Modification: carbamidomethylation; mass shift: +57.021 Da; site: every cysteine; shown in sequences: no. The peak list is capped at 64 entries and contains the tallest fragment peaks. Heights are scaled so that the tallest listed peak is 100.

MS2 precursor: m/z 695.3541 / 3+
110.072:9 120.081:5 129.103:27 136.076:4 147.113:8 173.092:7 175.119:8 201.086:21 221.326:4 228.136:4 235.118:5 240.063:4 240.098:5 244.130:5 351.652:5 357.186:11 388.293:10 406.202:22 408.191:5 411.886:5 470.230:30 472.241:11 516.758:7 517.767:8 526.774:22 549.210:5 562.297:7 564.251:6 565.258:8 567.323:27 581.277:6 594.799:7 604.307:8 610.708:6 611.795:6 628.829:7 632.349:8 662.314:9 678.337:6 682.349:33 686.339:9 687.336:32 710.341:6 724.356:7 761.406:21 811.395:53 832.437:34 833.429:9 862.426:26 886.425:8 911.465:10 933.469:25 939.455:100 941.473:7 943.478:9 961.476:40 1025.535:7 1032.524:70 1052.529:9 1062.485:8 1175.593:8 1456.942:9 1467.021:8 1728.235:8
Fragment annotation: 147.113 y1 +K, 388.293 y3 +KI, 761.406 y6 +EED, 832.437 y7 +A, 961.476 y8 +E, 1032.524 y9 +A, 516.758 y9^2, 201.086 b2 +AE, 357.186 b3 +R, 567.323 b5 +PL, 682.349 b6 +N(deam), 811.395 b7 +E, 406.202 b7^2, 939.455 b8 +Q, 470.230 b8^2, 1052.529 b9 +I, 526.774 b9^2, 562.297 b10^2 +A, 129.103 y1-18, 943.478 y8-18, 472.241 y8-18^2, 628.829 y11-17^2, 933.469 y16-18^2, 517.767 b9-18^2, 173.092 a2, 244.130 internal DK
Assignment: AERPLN(deam)EQIAEAEEDKIK, probability 0.99
Modifications: deamidation on N6 | Precursor mass error: -1.4 ppm | Explained intensity: 67% | From protein: Secretogranin-3 (SCG3, Q8WXD2) | Residues: 38-55 | Residues the ladder does not order: A1-E2, P4-L5, E13-D15, K16-I17

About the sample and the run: The sample derives from Homo sapiens. Acquired with HCD fragmentation.